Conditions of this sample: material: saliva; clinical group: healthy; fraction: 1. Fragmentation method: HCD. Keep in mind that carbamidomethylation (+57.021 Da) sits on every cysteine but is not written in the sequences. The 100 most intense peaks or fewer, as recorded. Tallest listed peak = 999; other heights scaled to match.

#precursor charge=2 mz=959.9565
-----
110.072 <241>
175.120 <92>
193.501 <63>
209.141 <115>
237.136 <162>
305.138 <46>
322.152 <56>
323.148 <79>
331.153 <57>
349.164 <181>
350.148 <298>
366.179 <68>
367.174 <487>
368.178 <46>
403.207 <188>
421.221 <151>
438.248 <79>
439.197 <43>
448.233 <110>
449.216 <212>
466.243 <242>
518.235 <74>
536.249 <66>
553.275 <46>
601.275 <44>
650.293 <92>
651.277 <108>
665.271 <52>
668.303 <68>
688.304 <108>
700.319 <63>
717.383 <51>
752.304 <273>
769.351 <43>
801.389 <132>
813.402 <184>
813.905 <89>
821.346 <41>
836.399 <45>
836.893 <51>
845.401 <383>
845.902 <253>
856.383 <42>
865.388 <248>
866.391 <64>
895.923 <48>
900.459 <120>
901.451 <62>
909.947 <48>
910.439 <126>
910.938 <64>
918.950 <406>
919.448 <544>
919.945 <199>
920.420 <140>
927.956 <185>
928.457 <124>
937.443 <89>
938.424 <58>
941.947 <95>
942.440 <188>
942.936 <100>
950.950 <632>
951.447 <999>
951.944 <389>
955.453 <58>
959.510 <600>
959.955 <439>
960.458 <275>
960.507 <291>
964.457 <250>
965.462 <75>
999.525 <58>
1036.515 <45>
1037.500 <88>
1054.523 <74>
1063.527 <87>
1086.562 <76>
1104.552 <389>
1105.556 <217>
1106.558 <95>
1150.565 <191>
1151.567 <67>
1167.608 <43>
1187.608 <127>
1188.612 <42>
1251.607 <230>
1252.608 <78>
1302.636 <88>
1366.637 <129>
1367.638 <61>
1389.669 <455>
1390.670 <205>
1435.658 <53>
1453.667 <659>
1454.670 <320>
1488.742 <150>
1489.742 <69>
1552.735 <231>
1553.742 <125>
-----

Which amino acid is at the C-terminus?
R, arginine.

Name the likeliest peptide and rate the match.
QTHVSDTSVVLSM[Oxidation]DNNR (prob. 0.99)

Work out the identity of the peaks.
| m/z | ion |
|---|---|
| 110.072 | imm H |
| 175.120 | y1 |
| 209.141 | internal-HV-CO |
| 237.136 | internal-HV |
| 349.164 | b3-H2O |
| 350.148 | b3-NH3 |
| 367.174 | b3 |
| 368.178 | b3 iso1 |
| 403.207 | y3 |
| 438.248 | a4 |
| 439.197 | internal-HVSD |
| 448.233 | b4-H2O |
| 449.216 | b4-NH3 |
| 466.243 | b4 |
| 518.235 | y4 |
| 536.249 | b5-NH3 |
| 553.275 | b5 |
| 601.275 | y5-CH4SO |
| 650.293 | b6-H2O |
| 651.277 | b6-NH3 |
| 665.271 | y5 |
| 668.303 | b6 |
| 688.304 | y6-CH4SO |
| 752.304 | y6 |
| 769.351 | b7 |
| 801.389 | y7-CH4SO |
| 813.402 | y15-CH4SO++ |
| 813.905 | y15-CH4SO++ iso1 |
| 836.399 | y15-H2O++ |
| 836.893 | y15-NH3++ |
| 845.401 | y15++ |
| 845.902 | y15++ iso1 |
| 856.383 | b8 |
| 865.388 | y7 |
| 866.391 | y7 iso1 |
| 895.923 | y16++ |
| 900.459 | y8-CH4SO |
| 927.956 | parent-CH4SO++ |
| 928.457 | parent-CH4SO++ iso1 |
| 937.443 | b9-H2O |
| 938.424 | b9-NH3 |
| 950.950 | parent-H2O++ |
| 951.447 | parent-NH3++ |
| 951.944 | parent-NH3++ iso1 |
| 955.453 | b9 |
| 959.955 | parent++ |
| 960.458 | parent++ iso1 |
| 964.457 | y8 |
| 965.462 | y8 iso1 |
| 999.525 | y9-CH4SO |
| 1036.515 | b10-H2O |
| 1037.500 | b10-NH3 |
| 1054.523 | b10 |
| 1063.527 | y9 |
| 1086.562 | y10-CH4SO |
| 1150.565 | y10 |
| 1151.567 | y10 iso1 |
| 1167.608 | b11 |
| 1187.608 | y11-CH4SO |
| 1188.612 | y11-CH4SO iso1 |
| 1251.607 | y11 |
| 1252.608 | y11 iso1 |
| 1302.636 | y12-CH4SO |
| 1366.637 | y12 |
| 1367.638 | y12 iso1 |
| 1389.669 | y13-CH4SO |
| 1390.670 | y13-CH4SO iso1 |
| 1435.658 | y13-H2O |
| 1453.667 | y13 |
| 1454.670 | y13 iso1 |
| 1488.742 | y14-CH4SO |
| 1489.742 | y14-CH4SO iso1 |
| 1552.735 | y14 |
| 1553.742 | y14 iso1 |

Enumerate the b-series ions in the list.
b3, b4, b5, b6, b7, b8, b9, b10 and b11.

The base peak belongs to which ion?
The identity of the m/z 951.447 peak is parent-NH3++: the whole peptide after loss of ammonia.